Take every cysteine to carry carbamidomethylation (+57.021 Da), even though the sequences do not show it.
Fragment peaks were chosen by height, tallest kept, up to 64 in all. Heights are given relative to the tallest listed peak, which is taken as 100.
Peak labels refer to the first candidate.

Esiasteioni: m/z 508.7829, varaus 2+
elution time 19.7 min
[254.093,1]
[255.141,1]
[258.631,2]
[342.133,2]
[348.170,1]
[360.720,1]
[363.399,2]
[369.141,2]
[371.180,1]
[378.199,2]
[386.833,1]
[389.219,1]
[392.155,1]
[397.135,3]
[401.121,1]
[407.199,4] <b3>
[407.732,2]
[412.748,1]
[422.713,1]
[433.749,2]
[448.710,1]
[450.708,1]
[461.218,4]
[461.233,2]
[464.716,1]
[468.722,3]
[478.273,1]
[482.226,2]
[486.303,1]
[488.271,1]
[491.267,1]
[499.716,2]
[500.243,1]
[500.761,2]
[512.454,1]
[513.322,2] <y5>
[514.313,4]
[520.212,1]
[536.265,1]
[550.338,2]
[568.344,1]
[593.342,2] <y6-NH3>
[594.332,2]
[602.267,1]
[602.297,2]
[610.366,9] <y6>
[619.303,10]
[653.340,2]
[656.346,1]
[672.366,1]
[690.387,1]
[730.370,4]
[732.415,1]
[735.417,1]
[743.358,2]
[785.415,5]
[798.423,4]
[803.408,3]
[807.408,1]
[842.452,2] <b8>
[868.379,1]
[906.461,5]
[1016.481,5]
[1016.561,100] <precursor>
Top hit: SYRPPAGLR
Estimated confidence: weak, 40%
Alternative assignments: none in contention
Precursor neutral mass: 1015.551 Da

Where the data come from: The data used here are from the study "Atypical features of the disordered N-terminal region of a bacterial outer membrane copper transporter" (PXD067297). Organism of origin: Caulobacter vibrioides NA1000. Sample details: strain: NA1000; medium: PYE. Proteins were cut into peptides with trypsin. Acquired on timsTOF Pro.